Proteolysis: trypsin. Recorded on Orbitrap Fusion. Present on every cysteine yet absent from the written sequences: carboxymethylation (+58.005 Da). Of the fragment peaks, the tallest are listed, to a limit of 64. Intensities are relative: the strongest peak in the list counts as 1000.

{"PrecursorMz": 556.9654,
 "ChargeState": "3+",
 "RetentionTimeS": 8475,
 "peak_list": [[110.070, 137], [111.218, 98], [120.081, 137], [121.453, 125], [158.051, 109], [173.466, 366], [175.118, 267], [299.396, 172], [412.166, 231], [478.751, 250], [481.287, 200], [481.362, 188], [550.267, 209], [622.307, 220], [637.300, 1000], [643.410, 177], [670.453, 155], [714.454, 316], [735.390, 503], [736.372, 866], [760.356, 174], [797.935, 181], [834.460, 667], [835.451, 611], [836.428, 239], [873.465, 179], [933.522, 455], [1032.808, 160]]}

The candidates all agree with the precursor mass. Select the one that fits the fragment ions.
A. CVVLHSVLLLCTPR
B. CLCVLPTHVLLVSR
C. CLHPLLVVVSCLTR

Select C (CLHPLLVVVSCLTR).

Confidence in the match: very high
Assigned peaks:
mz,ion
175.118,y_1
550.267,y_4
637.300,y_5
736.372,y_6
412.166,b_3
622.307,b_5
735.390,b_6
834.460,b_7
933.522,b_8
110.070,immonium H